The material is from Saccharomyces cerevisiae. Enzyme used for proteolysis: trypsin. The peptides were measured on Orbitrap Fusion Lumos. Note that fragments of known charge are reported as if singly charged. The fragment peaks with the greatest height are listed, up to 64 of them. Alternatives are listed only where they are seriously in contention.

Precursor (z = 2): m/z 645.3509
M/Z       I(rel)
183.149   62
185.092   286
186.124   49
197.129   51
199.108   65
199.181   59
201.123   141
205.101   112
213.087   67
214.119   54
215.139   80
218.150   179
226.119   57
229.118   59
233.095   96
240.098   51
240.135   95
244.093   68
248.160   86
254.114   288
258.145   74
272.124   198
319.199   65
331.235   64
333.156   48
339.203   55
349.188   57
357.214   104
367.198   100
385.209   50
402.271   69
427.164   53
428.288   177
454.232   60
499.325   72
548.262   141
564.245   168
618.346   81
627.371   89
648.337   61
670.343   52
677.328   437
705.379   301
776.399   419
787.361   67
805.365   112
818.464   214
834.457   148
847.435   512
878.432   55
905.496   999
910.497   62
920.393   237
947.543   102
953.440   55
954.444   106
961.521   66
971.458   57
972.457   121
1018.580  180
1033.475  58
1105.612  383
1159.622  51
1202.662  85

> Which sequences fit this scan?
* SPSISLSSEALAK (99%)

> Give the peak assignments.
- y2, 218.150
- y3, 331.235
- y4, 402.271
- y6, 618.346
- y7, 705.379
- y8, 818.464
- y9, 905.496
- y10, 1018.580
- y11, 1105.612
- y12, 1202.662
- b2, 185.092
- b3, 272.124
- b4, 385.209
- y2-NH3, 201.123
- b3-H2O, 254.114
- b4-H2O, 367.198
- b5-H2O, 454.232
- a4, 357.214

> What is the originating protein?
Glycerophosphocholine phosphodiesterase GDE1 (GDE1, Q02979), residues 707 to 719.

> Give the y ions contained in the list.
y2, y3, y4, y6, y7, y8, y9, y10, y11 and y12.

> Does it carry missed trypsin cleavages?
No site was missed.

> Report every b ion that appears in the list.
b2, b3 and b4.